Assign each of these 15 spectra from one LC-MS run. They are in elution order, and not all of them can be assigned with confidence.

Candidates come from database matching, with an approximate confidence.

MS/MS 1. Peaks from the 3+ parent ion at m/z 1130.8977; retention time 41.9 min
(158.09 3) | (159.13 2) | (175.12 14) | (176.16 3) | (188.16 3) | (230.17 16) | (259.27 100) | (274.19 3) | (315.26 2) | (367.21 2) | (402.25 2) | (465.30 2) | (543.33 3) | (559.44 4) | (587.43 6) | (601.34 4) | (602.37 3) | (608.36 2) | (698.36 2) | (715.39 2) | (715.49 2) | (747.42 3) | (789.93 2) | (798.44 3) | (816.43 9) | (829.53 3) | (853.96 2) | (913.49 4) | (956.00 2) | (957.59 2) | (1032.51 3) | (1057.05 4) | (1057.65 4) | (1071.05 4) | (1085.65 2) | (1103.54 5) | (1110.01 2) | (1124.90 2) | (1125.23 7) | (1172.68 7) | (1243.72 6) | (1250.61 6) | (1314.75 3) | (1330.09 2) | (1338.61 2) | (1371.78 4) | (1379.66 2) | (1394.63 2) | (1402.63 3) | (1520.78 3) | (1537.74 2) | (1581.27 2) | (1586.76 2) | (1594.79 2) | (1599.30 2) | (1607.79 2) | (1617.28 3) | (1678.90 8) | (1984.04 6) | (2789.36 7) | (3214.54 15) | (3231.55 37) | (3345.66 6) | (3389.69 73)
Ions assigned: none made
Peptide call: none found

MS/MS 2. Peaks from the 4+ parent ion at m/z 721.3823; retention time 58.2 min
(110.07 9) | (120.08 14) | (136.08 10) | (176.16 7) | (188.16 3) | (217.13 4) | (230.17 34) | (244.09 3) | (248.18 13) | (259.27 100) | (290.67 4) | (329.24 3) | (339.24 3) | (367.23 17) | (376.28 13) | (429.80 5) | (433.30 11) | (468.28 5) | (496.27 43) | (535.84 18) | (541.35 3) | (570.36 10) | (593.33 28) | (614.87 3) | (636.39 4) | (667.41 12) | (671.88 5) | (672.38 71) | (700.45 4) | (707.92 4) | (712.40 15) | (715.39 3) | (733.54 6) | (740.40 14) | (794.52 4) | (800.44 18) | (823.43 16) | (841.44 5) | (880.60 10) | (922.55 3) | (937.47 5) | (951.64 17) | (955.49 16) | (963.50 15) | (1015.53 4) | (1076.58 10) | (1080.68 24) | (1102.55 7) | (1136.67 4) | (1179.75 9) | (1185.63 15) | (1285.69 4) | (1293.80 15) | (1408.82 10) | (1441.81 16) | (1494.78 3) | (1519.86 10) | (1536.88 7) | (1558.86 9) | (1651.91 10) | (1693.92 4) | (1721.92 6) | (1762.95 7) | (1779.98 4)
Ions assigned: b2 at 496.27, intact tag at 230.17, b3 at 593.33, y5 at 1080.68, y4 at 951.64, b1 at 367.23, b6 at 955.49, b5-H2O at 823.43, y7 at 1293.80, a4 at 712.40, imm F at 120.08, b4 at 740.40, y1 at 376.28, y10 at 1651.91, y3 at 880.60, y8 at 1408.82, y9-NH3 at 1519.86, y6 at 1179.75, imm H at 110.07, b7 at 1102.55, y11-NH3 at 1762.95, y9 at 1536.88, y2 at 733.54, b5 at 841.44, b6-H2O at 937.47, a2 at 468.28, y11 at 1779.98, internal QD at 244.09, a1 at 339.24
Peptide call: (+229.16)-HEPFTNFQDQN(+0.98)NVEAFK(+229.16)K(+229.16) isolated at M+1
Estimated probability: 90%
Could also be: nothing close

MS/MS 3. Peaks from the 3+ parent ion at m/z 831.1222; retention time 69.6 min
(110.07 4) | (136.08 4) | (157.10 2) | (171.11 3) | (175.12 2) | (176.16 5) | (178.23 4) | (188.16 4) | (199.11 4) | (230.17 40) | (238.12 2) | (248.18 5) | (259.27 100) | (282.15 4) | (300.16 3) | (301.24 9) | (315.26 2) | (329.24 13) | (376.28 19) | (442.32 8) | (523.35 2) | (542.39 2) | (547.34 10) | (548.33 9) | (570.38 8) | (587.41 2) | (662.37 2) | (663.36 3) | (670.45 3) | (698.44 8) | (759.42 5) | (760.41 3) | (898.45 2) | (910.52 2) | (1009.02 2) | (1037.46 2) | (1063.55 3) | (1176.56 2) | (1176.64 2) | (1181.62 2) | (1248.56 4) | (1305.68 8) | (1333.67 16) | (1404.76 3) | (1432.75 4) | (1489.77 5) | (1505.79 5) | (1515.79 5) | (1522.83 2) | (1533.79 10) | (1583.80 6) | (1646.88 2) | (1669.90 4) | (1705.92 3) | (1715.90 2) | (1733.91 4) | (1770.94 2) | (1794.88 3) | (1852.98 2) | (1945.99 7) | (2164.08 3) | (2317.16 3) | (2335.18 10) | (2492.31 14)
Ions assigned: intact tag at 230.17, y1 at 376.28, b9 at 1333.67, b1 at 329.24, y3 at 547.34, b11 at 1533.79, a1 at 301.24, b3 at 570.38, b4 at 698.44, b2 at 442.32, a9 at 1305.68, b11-H2O at 1515.79, a11 at 1505.79, b10 at 1432.75, b13 at 1733.91, a4 at 670.45, a10 at 1404.76, a13 at 1705.92, b12 at 1646.88, b13-H2O at 1715.90, a3 at 542.39
Peptide call: (+229.16)-VLQQPNC(+57.02)LEVTISPNGNK(+229.16) with a sodium ion in place of a proton (+21.982 Da) (unlocalised)
Estimated probability: 90%
Could also be: nothing close

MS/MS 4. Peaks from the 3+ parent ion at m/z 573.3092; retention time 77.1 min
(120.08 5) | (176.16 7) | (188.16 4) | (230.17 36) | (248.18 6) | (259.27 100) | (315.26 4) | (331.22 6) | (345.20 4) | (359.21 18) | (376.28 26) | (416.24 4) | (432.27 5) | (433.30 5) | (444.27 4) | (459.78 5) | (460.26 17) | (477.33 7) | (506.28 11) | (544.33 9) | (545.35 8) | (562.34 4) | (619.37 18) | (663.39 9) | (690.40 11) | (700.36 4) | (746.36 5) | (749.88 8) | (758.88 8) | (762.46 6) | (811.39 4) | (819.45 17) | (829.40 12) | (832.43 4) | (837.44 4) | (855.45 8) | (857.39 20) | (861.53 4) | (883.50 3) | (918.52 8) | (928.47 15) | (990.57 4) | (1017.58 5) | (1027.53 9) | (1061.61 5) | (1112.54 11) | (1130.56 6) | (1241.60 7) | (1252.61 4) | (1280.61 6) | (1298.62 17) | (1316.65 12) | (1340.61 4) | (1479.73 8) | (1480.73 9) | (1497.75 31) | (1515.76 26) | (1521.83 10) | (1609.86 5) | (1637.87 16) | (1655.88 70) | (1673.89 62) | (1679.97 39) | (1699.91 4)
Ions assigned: intact tag at 230.17, y1 at 376.28, b5 at 857.39, b3 at 619.37, b1 at 359.21, a5 at 829.40, b2 at 506.28, b4 at 690.40, y4 at 663.39, b9 at 1241.60, y2 at 477.33, a1 at 331.22, y5 at 762.46, imm F at 120.08, y6 at 861.53
Peptide call: (+229.16)-EFLAEVVGETK(+229.16) plus a calcium ion in place of two protons (+37.947 Da), site not determined
Estimated probability: 90%
Could also be: nothing close

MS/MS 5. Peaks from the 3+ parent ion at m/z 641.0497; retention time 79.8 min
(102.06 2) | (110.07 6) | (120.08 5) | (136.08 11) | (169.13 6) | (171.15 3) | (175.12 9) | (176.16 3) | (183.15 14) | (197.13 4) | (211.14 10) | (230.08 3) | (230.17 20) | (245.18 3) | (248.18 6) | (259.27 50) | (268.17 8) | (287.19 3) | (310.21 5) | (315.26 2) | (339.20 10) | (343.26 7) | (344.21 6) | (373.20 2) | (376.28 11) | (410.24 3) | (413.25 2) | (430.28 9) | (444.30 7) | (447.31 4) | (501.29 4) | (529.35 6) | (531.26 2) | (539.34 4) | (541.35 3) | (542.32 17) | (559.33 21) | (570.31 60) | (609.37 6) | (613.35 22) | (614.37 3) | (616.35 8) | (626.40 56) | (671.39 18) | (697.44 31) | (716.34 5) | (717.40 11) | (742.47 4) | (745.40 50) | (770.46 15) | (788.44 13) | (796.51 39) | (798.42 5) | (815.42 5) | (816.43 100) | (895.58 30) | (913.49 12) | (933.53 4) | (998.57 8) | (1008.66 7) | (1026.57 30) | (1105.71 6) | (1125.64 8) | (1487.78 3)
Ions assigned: b6 at 816.43, y6 at 626.40, b5 at 745.40, y8 at 796.51, y7 at 697.44, b8 at 1026.57, y9 at 895.58, b3 at 559.33, intact tag at 230.17, internal PI-CO at 183.15, a6 at 788.44, b7 at 913.49, a5 at 717.40, internal PI at 211.14, internal APVA at 339.20, y1 at 175.12, y4 at 430.28, internal VAP at 268.17, a8 at 998.57, b9 at 1125.64, b4 at 616.35, y10 at 1008.66, b1 at 343.26, b2 at 444.30, internal PV-CO at 169.13, y6-NH3 at 609.37, y5 at 529.35, y11 at 1105.71, internal PIV at 310.21, b6-H2O at 798.42, internal PV at 197.13, y4-NH3 at 413.25, a1 at 315.26, imm E at 102.06
Peptide call: (+229.16)-LTN(+0.98)GEAPIVVAPVAAIR
Estimated probability: 99%
Could also be: nothing close

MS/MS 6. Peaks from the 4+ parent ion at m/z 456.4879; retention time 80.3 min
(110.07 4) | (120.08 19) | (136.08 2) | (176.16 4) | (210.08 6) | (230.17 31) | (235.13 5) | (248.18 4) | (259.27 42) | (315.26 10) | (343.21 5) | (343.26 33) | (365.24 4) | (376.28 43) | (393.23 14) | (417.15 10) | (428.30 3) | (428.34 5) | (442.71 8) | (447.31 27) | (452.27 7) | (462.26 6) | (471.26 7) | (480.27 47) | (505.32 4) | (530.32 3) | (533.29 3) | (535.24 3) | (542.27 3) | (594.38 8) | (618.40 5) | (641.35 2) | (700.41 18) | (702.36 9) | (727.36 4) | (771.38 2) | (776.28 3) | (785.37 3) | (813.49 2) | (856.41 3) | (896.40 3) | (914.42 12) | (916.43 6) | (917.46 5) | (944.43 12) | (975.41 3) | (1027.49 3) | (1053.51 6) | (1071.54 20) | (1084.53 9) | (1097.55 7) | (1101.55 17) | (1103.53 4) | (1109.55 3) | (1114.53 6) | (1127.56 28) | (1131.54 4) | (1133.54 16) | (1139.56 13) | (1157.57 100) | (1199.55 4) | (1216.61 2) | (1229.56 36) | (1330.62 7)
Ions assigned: b2 at 480.27, y1 at 376.28, b9 at 1229.56, intact tag at 230.17, y2 at 447.31, imm F at 120.08, y8 at 1133.54, b1 at 393.23, b6 at 944.43, y3 at 594.38, a2 at 452.27, a6 at 916.43, b8 at 1114.53, b2-H2O at 462.26, a1 at 365.24, imm Y at 136.08
Peptide call: (+229.16)-YSPISELGDFAK(+229.16) + a calcium ion in place of two protons (+37.947 Da) (site open)
Estimated probability: 90%
Could also be: nothing close

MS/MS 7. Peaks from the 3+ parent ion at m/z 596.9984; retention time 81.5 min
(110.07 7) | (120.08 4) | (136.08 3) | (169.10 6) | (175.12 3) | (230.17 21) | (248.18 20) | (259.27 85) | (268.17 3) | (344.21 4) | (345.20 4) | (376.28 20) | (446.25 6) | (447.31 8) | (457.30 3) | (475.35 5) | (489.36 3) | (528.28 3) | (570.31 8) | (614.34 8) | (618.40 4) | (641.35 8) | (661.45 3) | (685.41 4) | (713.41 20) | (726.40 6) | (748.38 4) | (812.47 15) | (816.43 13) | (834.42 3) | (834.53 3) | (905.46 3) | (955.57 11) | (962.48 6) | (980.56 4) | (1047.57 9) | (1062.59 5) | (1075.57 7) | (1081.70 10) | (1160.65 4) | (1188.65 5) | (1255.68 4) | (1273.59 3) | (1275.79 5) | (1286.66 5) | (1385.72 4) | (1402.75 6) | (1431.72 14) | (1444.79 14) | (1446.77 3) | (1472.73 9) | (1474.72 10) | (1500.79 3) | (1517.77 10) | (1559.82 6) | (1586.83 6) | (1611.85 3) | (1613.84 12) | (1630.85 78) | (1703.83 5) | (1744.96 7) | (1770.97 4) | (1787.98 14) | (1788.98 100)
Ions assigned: none made
Peptide call: no confident match

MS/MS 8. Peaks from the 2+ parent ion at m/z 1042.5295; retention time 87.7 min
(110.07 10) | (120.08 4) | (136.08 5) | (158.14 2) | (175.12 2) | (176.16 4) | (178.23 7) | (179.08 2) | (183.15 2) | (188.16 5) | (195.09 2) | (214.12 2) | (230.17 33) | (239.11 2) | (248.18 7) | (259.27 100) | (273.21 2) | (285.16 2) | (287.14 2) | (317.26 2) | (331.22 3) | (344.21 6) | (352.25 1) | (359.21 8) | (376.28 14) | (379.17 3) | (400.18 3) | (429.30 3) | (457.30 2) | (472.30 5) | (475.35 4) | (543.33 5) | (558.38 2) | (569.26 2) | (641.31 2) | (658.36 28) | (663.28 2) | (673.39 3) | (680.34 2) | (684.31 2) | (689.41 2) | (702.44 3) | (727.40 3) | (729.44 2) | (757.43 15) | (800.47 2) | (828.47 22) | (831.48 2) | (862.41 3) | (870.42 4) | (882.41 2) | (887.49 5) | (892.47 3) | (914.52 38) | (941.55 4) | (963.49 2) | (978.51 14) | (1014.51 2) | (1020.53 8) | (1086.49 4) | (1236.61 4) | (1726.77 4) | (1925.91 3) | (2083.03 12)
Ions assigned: intact tag at 230.17, y1 at 376.28, y7 at 1020.53, b1 at 344.21, imm F at 120.08, y9 at 1236.61, a2 at 429.30, y13-NH3++ at 862.41, b2 at 457.30
Peptide call: (+229.16)-NIFEDTDFAEGFAK(+229.16) with a sodium ion in place of a proton (+21.982 Da); the site is not settled
Estimated probability: 35%
Could also be: nothing close

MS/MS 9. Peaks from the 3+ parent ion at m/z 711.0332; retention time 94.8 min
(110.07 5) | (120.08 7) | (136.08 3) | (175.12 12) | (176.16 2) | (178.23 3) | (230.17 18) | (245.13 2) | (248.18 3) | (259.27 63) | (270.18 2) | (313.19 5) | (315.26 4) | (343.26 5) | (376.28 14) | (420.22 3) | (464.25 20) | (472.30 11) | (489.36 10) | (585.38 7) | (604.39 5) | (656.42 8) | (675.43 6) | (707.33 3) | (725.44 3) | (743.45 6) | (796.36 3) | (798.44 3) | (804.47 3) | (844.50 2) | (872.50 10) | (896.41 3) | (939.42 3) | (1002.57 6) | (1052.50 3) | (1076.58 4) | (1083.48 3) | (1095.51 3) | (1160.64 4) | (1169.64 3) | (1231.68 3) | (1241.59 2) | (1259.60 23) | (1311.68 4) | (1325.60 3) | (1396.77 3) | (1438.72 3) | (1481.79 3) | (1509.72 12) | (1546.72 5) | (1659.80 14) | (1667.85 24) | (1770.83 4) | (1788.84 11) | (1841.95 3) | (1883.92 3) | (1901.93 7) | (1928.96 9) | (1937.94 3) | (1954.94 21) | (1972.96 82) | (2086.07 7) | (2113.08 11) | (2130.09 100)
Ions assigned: none made
Peptide call: not identified

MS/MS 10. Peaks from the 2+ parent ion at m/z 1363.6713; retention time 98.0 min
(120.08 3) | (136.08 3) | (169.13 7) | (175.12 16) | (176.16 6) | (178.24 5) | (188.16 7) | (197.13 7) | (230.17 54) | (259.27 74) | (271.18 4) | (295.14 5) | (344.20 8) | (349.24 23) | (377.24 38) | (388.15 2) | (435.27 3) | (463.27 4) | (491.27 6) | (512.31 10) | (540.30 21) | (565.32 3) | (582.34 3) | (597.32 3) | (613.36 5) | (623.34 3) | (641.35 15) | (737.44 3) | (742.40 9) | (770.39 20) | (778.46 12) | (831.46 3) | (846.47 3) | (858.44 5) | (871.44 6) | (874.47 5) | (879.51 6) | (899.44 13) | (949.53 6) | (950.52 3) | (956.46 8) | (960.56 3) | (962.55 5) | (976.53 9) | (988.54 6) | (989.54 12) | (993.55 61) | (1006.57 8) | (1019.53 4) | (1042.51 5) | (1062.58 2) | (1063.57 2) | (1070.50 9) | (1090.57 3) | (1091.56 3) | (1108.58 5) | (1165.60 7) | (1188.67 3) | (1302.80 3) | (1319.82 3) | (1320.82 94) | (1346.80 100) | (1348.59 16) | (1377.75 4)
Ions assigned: y8 at 993.55, intact tag at 230.17, b1 at 377.24, a1 at 349.24, b2 at 540.30, b4 at 770.39, b9 at 1348.59, y1 at 175.12, b3 at 641.35, b5 at 899.44, y6 at 778.46, a2 at 512.31, b7 at 1070.50, y8-NH3 at 976.53, a4 at 742.40, internal PVF at 344.20, b6 at 956.46, y10 at 1165.60, internal PV at 197.13, internal PV-CO at 169.13, internal PVFF at 491.27, y7 at 879.51, a5 at 871.44, a3 at 613.36, internal FF at 295.14, y9 at 1108.58, a7 at 1042.51, y2-NH3 at 271.18, y12 at 1377.75, imm F at 120.08, y4-NH3 at 565.32, y3 at 435.27, y4 at 582.34, imm Y at 136.08, y9-NH3 at 1091.56, y9-H2O at 1090.57, b3-H2O at 623.34, internal GN(+0.98)NT at 388.15
Peptide call: (+229.16)-FYTEEGNYDIVGN(+0.98)NTPVFFIR isolated at M+1
Estimated probability: 90%
Could also be: nothing close

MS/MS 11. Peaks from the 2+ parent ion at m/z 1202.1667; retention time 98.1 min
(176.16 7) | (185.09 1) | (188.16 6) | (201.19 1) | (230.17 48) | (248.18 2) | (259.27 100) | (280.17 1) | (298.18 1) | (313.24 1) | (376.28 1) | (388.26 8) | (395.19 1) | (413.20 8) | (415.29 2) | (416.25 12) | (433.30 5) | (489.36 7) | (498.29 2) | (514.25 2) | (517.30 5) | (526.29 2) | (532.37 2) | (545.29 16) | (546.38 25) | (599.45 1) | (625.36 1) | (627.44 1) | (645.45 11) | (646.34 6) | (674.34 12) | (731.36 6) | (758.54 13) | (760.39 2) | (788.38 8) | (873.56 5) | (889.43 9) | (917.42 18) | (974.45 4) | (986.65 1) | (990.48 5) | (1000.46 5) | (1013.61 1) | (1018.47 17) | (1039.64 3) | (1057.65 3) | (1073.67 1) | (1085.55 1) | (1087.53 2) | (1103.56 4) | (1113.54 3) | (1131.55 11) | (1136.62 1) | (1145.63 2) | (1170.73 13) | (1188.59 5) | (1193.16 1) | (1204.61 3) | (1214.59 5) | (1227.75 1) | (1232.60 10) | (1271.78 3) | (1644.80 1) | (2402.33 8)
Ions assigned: intact tag at 230.17, y3 at 546.38, b6 at 917.42, b7 at 1018.47, b2 at 545.29, y5 at 758.54, y9 at 1170.73, b1 at 416.25, b3 at 674.34, b8 at 1131.55, y4 at 645.45, b9 at 1232.60, a6 at 889.43, internal PSLD at 413.20, a1 at 388.26, b5 at 788.38, precursor at 2402.33, y2 at 489.36, a3 at 646.34, b4 at 731.36, a2 at 517.30, y6 at 873.56, b7-H2O at 1000.46, b9-H2O at 1214.59, a7 at 990.48, a8 at 1103.56, b8-H2O at 1113.54, a9 at 1204.61, y10 at 1271.78, internal PSLDL at 526.29, internal GK(+229.16) at 415.29, a5 at 760.39, b13 at 1644.80, y4-H2O at 627.44, internal PSL-H2O at 280.17, y7 at 986.65, y8 at 1073.67, internal PSL at 298.18, internal PS at 185.09, internal PSLDLV at 625.36, precursor-NH3++ at 1193.16
Peptide call: (+229.16)-WEEGGETLTPSLDLVGK(+229.16)I isolated at M+1
Estimated probability: 99%
Could also be: nothing close

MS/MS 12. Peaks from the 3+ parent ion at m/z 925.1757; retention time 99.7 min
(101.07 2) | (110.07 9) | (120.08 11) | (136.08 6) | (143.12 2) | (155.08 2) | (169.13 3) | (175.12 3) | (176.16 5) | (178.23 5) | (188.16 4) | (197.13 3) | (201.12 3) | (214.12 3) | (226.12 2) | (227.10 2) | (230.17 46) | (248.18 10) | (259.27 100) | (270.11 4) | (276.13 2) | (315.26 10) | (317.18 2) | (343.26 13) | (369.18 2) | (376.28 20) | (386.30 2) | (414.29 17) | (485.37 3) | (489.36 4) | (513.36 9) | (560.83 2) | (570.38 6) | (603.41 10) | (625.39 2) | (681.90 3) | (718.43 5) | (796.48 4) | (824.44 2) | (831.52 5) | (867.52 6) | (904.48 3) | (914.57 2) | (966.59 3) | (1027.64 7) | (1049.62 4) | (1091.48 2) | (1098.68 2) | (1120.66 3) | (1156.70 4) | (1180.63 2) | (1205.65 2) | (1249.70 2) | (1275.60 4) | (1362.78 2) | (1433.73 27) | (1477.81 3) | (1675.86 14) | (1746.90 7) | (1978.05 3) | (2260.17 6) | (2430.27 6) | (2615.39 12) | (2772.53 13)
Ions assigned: intact tag at 230.17, y1 at 376.28, b2 at 414.29, b14 at 1675.86, b1 at 343.26, y3 at 603.41, a1 at 315.26, b3 at 513.36, y7 at 1027.64, b15 at 1746.90, b4 at 570.38, b7 at 867.52, y4 at 718.43, y5 at 831.52, y2 at 489.36, b6 at 796.48, y14++ at 904.48, y16 at 1978.05, y11 at 1477.81, y10++ at 681.90, b8 at 966.59, a3 at 485.37, y9 at 1249.70, a2 at 386.30, y20++ at 1180.63, y8 at 1098.68, y10 at 1362.78
Peptide call: (+229.16)-IAVGPEAVGC(+57.02)IDIEAPVIDNLK(+229.16) plus a sodium ion in place of a proton (+21.982 Da), site not determined
Estimated probability: 90%
Could also be: nothing close

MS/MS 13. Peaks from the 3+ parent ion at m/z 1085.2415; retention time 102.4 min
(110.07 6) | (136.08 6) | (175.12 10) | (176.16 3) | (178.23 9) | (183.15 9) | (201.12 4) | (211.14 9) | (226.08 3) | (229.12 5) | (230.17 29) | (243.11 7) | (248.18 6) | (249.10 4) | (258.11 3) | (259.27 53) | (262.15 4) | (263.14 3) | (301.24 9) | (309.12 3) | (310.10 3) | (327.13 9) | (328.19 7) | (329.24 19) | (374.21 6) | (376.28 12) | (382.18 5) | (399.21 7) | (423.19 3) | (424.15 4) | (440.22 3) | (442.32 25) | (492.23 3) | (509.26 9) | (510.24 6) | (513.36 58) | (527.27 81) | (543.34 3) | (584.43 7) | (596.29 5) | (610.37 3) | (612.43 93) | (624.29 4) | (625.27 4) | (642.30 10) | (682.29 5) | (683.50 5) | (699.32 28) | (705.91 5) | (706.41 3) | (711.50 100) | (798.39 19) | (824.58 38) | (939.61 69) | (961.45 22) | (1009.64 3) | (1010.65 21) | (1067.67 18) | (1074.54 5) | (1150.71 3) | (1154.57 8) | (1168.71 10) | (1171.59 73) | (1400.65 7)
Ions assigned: b5 at 711.50, b4 at 612.43, y4 at 527.27, y10 at 1171.59, b7 at 939.61, b3 at 513.36, b6 at 824.58, intact tag at 230.17, y6 at 699.32, b2 at 442.32, y8 at 961.45, b8 at 1010.65, y7 at 798.39, b1 at 329.24, b9 at 1067.67, b10 at 1168.71, y1 at 175.12, y5 at 642.30, y4-H2O at 509.26, internal PL-CO at 183.15, internal PL at 211.14, a1 at 301.24, internal NDP at 327.13, y10-NH3 at 1154.57, y3 at 399.21, a4 at 584.43, internal NQ at 243.11, internal VLD at 328.19, y12 at 1400.65, imm H at 110.07, imm Y at 136.08, internal PLY at 374.21, y4-NH3 at 510.24, y6-NH3 at 682.29, a5 at 683.50, y9 at 1074.54, y3-NH3 at 382.18, internal LD at 229.12, y2 at 262.15, y5-NH3 at 625.27, y5-H2O at 624.29, internal SL at 201.12, internal LNDP at 440.22, b10-H2O at 1150.71, internal YV at 263.14, internal QE at 258.11
Peptide call: (+229.16)-VLAVVLDAGTNQESLLNDPLYVGN(+0.98)QHSR isolated at M+1
Estimated probability: 85%
Could also be: nothing close

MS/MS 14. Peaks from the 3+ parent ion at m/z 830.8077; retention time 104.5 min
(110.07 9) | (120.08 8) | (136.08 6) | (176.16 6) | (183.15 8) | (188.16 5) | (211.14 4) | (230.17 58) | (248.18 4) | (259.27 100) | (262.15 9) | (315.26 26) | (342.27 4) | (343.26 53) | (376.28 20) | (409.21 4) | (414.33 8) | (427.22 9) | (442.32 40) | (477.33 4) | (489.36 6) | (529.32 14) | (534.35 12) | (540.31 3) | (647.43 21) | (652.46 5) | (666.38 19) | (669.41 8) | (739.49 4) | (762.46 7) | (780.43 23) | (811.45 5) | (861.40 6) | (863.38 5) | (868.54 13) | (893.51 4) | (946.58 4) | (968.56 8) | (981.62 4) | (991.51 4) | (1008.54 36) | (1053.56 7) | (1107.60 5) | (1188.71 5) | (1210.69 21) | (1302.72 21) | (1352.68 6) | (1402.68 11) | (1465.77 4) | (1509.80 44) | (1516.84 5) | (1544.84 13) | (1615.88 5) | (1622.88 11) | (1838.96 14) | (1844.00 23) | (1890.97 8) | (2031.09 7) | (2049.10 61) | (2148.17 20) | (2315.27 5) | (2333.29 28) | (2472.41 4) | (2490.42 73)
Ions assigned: precursor at 2490.42, y17 at 2049.10, intact tag at 230.17, b1 at 343.26, y12 at 1509.80, b2 at 442.32, a1 at 315.26, b15 at 1844.00, y4 at 647.43, b10 at 1302.72, y1 at 376.28, y18 at 2148.17, y15 at 1838.96, b6 at 868.54, b12 at 1544.84, y3 at 534.35, y13 at 1622.88, internal PISE at 427.22, a2 at 414.33, internal PI-CO at 183.15, y5 at 762.46, y17-H2O at 2031.09, y9 at 1188.71, a12 at 1516.84, b13 at 1615.88, b4 at 652.46, b5 at 739.49, internal PI at 211.14, y7 at 946.58, y2 at 477.33, b7 at 981.62, internal PISEI at 540.31
Peptide call: (+229.16)-IVPISEIPSDLEAIDIGTK(+229.16) with a sodium ion in place of a proton (+21.982 Da) (unlocalised)
Estimated probability: 90%
Could also be: nothing close

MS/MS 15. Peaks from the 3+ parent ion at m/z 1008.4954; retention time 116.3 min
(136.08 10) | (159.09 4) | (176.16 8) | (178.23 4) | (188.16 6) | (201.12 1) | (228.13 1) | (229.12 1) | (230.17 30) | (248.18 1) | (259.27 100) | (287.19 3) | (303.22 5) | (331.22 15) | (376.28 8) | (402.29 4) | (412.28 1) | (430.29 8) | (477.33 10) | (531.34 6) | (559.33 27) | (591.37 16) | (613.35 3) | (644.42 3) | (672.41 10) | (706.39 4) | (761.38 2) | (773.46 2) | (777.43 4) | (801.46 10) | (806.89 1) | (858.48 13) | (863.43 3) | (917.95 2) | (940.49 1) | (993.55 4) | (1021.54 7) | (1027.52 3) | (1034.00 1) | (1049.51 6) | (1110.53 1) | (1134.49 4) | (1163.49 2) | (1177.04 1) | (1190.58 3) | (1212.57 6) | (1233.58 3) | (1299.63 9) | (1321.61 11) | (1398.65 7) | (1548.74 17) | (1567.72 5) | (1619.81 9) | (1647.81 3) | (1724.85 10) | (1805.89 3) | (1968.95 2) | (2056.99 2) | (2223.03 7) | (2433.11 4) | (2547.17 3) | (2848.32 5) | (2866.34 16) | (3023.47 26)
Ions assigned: intact tag at 230.17, b3 at 559.33, precursor at 3023.47, b11 at 1548.74, y3 at 591.37, b1 at 331.22, b6 at 858.48, b9 at 1321.61, imm Y at 136.08, y2 at 477.33, b5 at 801.46, b4 at 672.41, a12 at 1619.81, b2 at 430.29, y1 at 376.28, y16 at 2223.03, b7 at 1021.54, a3 at 531.34, a1 at 303.22, a2 at 402.29, imm W at 159.09, y4 at 706.39, y5 at 777.43, a7 at 993.55, b18 at 2433.11, a4 at 644.42, b12 at 1647.81, y7 at 1027.52, y8 at 1190.58, b19 at 2547.17, a5 at 773.46, internal VE-CO at 201.12, internal VE at 229.12, y6 at 940.49, b2-H2O at 412.28, internal IN at 228.13
Peptide call: (+229.16)-TVEIEGYYDINVWYSYADNTK(+229.16) with a sodium ion in place of a proton (+21.982 Da) (unlocalised)
Estimated probability: 90%
Could also be: nothing close

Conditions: Organism of origin: Bacillus subtilis PY79. Sample conditions: strain: PY79; material: mature spores; extract: high pH reversed-phase peptide fraction; fraction: 4. Proteolysis was carried out with trypsin. Data were collected on Orbitrap Fusion.